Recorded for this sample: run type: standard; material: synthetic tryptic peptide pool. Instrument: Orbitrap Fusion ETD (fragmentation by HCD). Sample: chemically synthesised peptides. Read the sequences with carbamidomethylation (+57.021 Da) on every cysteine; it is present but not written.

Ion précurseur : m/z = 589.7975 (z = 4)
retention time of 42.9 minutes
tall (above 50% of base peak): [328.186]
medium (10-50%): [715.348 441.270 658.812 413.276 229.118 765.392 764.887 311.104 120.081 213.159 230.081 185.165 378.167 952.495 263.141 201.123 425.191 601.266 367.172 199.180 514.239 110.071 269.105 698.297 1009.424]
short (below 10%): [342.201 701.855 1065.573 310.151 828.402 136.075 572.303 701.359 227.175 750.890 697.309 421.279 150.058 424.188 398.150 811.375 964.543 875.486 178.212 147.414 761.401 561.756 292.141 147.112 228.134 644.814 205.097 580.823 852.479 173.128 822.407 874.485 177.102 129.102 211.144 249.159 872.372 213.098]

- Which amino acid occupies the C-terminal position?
  Glycine (G).

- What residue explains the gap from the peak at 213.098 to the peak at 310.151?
  A gap of 97.053 fits proline (P), residue mass 97.053.

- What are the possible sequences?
  MHEQQFAHPPLLVLNSFGPHG [99%]

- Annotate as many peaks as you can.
  715.348 b12^2, 658.812 b11^2, 765.392 b13^2 M+1, 764.887 b13^2, 120.081 F immonium, 601.266 y6, 367.172 y4, 514.239 y5, 110.071 H immonium, 269.105 b2, 698.297 y7-17, 1009.424 b8, 310.151 y3, 828.402 y8, 697.309 y7-18, 421.279 int(PPLL), 398.150 b3, 811.375 y8-17, 292.141 y3-18, 872.372 b7, 213.098 y2

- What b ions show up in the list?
  b2, b3, b7, b8, b11, b12 and b13.